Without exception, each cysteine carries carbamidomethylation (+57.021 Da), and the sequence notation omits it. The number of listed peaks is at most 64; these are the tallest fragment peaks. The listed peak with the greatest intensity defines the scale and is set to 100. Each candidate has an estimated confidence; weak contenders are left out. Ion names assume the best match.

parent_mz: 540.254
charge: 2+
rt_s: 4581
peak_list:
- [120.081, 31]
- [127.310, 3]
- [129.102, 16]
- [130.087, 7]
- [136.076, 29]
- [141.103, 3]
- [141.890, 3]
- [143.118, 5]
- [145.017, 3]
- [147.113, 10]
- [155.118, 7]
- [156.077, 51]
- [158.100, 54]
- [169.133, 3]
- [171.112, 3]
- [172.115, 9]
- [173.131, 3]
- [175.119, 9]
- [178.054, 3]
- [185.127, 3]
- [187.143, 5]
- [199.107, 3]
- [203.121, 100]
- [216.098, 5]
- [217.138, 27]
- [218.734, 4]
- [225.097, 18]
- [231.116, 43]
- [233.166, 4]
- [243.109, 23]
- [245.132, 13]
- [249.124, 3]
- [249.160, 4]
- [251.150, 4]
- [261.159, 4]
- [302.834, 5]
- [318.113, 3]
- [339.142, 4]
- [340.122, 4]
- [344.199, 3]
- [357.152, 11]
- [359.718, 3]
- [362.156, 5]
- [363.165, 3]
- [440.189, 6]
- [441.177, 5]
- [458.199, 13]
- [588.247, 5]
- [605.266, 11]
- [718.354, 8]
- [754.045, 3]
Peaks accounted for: 156.077: y1 +H | 243.109: y2 +S | 357.152: y3 +N | 458.199: y4 +T | 605.266: y5 +F | 718.354: y6 +L | 231.116: b2 +MV | 362.156: b3 +M | 225.097: y2-H2O | 339.142: y3-H2O | 340.122: y3-NH3 | 440.189: y4-H2O | 441.177: y4-NH3 | 588.247: y5-NH3 | 203.121: a2 | 216.098: int TN | 217.138: int ML-CO | 233.166: int LF-CO | 245.132: int ML | 249.124: int FT | 261.159: int LF | 344.199: int VML | 363.165: int FTN | 120.081: immonium F
First choice: MVMLFTNSH, probability 0.99
PTMs: none | Molecular formula: C47H74N12O13S2 | Share of listed intensity explained: 66% | Bonds covered: 7 of 8 | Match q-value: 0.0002 | Source protein: Lysine--tRNA ligase (lysS, B4F0M6) | Residues: 481-489 | Species: Proteus mirabilis | Observed mass: 1078.493 Da | Peptide ends: one end was not made by the enzyme

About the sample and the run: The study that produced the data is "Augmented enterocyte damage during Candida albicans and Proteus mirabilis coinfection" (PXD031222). The study's record names Candida albicans and Proteus mirabilis HI4320. Sample details: strain: HI4320; medium: KBM cell culture medium; treatment: none (unconditioned medium); time: 5 h. Proteolysis was carried out with trypsin. Mass spectrometer used: Q Exactive HF.